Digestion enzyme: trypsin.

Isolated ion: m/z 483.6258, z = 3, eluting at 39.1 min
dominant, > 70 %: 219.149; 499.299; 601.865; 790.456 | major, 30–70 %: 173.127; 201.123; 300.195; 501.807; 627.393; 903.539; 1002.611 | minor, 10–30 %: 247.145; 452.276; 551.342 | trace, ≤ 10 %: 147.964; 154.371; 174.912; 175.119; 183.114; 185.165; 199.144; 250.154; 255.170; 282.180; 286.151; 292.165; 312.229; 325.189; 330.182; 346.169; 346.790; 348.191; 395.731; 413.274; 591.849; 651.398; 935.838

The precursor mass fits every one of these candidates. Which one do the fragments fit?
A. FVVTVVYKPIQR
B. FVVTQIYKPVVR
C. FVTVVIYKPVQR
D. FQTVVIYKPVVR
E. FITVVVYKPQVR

Answer C: FVTVVIYKPVQR.

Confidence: firm
Ions assigned:
173.127 → int(VT-28)
175.119 → y1
183.114 → int(VT-18)
199.144 → int(VV)
201.123 → int(VT)
219.149 → a2
247.145 → b2
250.154 → y4^2
286.151 → y2-17
292.165 → int(YK)
312.229 → int(VVI)
325.189 → int(PVQ)
330.182 → b3-18
348.191 → b3
395.731 → y6^2
413.274 → int(TVVI)
452.276 → y7^2
499.299 → y4
501.807 → y8^2
551.342 → y9^2
601.865 → y10^2
627.393 → y5
651.398 → y11^2
790.456 → y6
903.539 → y7
1002.611 → y8